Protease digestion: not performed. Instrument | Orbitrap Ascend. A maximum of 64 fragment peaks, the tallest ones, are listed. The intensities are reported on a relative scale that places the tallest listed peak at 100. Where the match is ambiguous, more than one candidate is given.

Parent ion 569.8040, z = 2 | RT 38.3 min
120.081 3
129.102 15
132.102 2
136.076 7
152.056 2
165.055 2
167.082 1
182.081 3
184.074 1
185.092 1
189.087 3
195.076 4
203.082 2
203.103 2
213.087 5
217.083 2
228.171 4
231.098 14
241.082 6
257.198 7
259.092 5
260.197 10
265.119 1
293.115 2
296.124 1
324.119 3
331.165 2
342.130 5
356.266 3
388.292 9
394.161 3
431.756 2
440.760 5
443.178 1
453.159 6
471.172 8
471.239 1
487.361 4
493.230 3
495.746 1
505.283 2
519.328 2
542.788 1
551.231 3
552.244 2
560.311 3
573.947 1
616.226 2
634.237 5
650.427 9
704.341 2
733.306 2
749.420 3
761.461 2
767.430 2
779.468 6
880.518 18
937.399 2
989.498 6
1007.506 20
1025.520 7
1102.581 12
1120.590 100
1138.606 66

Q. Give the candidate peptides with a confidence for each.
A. EETEYVKKI (confidence 99%)

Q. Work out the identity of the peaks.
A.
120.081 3 ?
129.102 15 ?
132.102 2 y1
136.076 7 imm. Y
152.056 2 ?
165.055 2 ?
167.082 1 ?
182.081 3 ?
184.074 1 ?
185.092 1 ?
189.087 3 ?
195.076 4 ?
203.082 2 ?
203.103 2 ?
213.087 5 ?
217.083 2 ?
228.171 4 ?
231.098 14 a2
241.082 6 b2-18
257.198 7 ?
259.092 5 b2
260.197 10 y2
265.119 1 ?
293.115 2 ?
296.124 1 ?
324.119 3 ?
331.165 2 ?
342.130 5 b3-18
356.266 3 int. VKK
388.292 9 y3
394.161 3 int. TEY
431.756 2 y7-18^2+
440.760 5 y7^2+
443.178 1 ?
453.159 6 ?
471.172 8 b4-18
471.239 1 ?
487.361 4 y4
493.230 3 int. TEYV
495.746 1 b8-17^2+
505.283 2 y8^2+
519.328 2 int. YVKK
542.788 1 ?
551.231 3 ?
552.244 2 ?
560.311 3 ?
573.947 1 ?
616.226 2 ?
634.237 5 b5-18
650.427 9 y5
704.341 2 ?
733.306 2 b6-18
749.420 3 ?
761.461 2 y6-18
767.430 2 ?
779.468 6 y6
880.518 18 y7
937.399 2 ?
989.498 6 b8-18
1007.506 20 b8
1025.520 7 ?
1102.581 12 ?
1120.590 100 ?
1138.606 66 prec